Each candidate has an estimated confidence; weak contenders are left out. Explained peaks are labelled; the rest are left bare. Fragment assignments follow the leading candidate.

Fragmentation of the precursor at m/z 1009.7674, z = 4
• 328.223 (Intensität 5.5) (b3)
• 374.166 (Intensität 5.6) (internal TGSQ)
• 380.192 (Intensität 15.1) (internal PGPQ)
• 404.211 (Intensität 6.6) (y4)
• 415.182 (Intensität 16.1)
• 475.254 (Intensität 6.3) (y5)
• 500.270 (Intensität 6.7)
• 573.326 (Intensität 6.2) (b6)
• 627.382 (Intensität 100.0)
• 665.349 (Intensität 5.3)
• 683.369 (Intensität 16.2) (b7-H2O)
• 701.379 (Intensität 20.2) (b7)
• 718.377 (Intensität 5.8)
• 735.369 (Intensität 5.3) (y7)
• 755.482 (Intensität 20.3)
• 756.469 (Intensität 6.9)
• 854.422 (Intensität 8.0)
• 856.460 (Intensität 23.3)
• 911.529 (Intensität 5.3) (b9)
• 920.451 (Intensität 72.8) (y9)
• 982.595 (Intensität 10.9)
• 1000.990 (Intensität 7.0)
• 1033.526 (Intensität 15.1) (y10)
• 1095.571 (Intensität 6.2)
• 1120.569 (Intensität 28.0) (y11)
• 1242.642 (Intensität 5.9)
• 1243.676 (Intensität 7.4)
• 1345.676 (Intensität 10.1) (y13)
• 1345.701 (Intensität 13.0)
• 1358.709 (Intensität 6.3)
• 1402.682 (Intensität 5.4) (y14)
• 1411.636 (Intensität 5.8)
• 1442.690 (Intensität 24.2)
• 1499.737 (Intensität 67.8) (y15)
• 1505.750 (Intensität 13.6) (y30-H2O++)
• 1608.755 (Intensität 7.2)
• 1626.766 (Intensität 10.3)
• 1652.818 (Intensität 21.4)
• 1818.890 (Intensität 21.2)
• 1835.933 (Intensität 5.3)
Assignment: TLITGSQPLPSPLNASFSHGSIFPSPGPQSLGQM[Oxidation]LAEGAK
Conf.: 0.90
PTMs: oxidation on M34
Formula: C179H283N47O57S
Theoretical neutral mass: 4035.0412 Da
Precursor mass error: -0.2 ppm
Intensity explained: 47%
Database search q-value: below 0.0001
Protein: non-specific serine/threonine protein kinase (SMACR_01589, A0A8S8ZWW1)
Measured neutral mass: 4035.040 Da
Stretches of unproven order: T1-I3, T4-S6, P8-L9, P10-S25, P28-Q29, G32-Q33, M34-L35, E37-K40

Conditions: This sample is of Sordaria macrospora origin. Sample conditions: strain: R19027 (wild type); genotype: wild type; genome: PRJNA391581; material: mycelium; time: 7 days; medium: BMM liquid medium; method: trypsin digestion, pH 8. The peptides result from digestion with trypsin.